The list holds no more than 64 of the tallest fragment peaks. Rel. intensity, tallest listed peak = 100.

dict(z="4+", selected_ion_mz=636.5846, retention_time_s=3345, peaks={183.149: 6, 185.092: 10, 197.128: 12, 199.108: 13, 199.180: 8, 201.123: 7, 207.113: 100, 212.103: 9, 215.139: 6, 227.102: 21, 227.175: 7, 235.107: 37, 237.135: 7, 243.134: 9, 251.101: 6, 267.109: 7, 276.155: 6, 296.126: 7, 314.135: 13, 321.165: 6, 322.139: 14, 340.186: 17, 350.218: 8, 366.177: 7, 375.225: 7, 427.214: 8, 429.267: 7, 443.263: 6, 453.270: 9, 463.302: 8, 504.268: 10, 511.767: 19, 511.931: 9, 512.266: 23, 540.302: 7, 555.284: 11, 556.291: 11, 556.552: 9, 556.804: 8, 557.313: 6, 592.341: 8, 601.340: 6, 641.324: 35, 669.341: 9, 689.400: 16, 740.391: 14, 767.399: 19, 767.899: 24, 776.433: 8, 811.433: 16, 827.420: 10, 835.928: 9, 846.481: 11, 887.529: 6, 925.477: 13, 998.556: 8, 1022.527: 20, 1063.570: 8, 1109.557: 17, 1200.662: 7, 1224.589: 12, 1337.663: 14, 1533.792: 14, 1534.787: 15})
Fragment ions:
  276.16 y2
  375.23 y3
  504.27 y4
  641.32 y5
  321.17 y5 2+
  740.39 y6
  811.43 y7
  925.48 y8
  1022.53 y9
  511.77 y9 2+
  1109.56 y10
  555.28 y10 2+
  1224.59 y11
  1337.66 y12
  669.34 y12 2+
  1533.79 y14
  767.40 y14 2+
  511.93 y14 3+
  835.93 y15 2+
  998.56 y18 2+
  235.11 b2
  322.14 b3
  827.42 y15-NH3 2+
  207.11 a2
  185.09 internal SP
  197.13 internal PV
  199.11 internal PE-CO
  199.18 internal LI-CO
  212.10 internal PN
  215.14 internal EL-CO
  227.10 internal PE
  227.18 internal LI
  237.14 internal VH
  243.13 internal EL
  251.10 internal YS
  267.11 internal HE
  296.13 internal SPE-H2O
  314.14 internal SPE
  340.19 internal PEL
  350.22 internal IVH
  366.18 internal VHE
  453.27 internal PELI
  463.30 internal LIVH
  689.40 internal PELIVH
  512.27 y9 2+ isotope
  767.90 y14 2+ isotope
  1534.79 y14 isotope
Call: AYSPELIVHPVLDSPNAVHEVEK, confident
Modified residues: none
Monoisotopic mass: 2542.3068 Da
Mass error: +1.0 ppm
Matched intensity: 84%
Bond coverage: 16 of 22
Protein match: ATP-dependent (S)-NAD(P)H-hydrate dehydratase (NAXD, Q8IW45)
Location: 118-140
Taxon: Homo sapiens
Stretches of unproven order: A1-Y2, P4-E5, L6-V8, P10-V11, E22-K23

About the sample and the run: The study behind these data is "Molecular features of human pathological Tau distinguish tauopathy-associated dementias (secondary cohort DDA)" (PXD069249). The material is from Homo sapiens. Sample conditions: material: brain tissue, Brodmann area 39; extract: sarkosyl-insoluble fraction; clinical group: progressive supranuclear palsy. The digestion used trypsin. The instrument in this experiment was Q Exactive HF; ions were fragmented by HCD.